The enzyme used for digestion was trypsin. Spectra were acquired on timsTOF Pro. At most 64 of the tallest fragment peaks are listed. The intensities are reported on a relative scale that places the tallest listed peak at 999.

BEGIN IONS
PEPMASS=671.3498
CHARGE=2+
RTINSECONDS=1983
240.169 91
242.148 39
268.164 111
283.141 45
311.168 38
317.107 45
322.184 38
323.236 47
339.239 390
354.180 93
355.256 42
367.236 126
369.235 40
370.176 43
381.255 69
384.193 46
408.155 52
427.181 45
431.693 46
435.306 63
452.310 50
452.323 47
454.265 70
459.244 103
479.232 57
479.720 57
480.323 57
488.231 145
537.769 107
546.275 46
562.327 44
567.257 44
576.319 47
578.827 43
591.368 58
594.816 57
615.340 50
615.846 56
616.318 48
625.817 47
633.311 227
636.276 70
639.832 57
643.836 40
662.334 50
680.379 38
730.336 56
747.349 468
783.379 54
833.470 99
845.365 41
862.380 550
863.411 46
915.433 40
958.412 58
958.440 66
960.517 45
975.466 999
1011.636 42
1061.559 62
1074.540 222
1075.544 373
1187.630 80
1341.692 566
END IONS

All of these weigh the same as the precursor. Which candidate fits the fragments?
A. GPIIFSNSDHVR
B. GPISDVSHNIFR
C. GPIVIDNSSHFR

The peptide is GPIVIDNSSHFR (C). Matched b and y ions by option: 6 for A, 5 for B and 15 for C.

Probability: 0.99
Fragment annotation: 240.169 = a3, 268.164 = b3, 317.107 = internal-DNS, 322.184 = y2, 339.239 = a4, 367.236 = b4, 431.693 = y7^2, 452.323 = a5, 459.244 = y3, 479.232 = y8-H2O^2, 479.720 = y8-NH3^2, 480.323 = b5, 488.231 = y8^2, 537.769 = y9^2, 546.275 = y4, 633.311 = y5, 662.334 = p-H2O^2, 730.336 = y6-NH3, 747.349 = y6, 845.365 = y7-NH3, 862.380 = y7, 958.440 = y8-NH3, 975.466 = y8, 1074.540 = y9, 1187.630 = y10, 1341.692 = p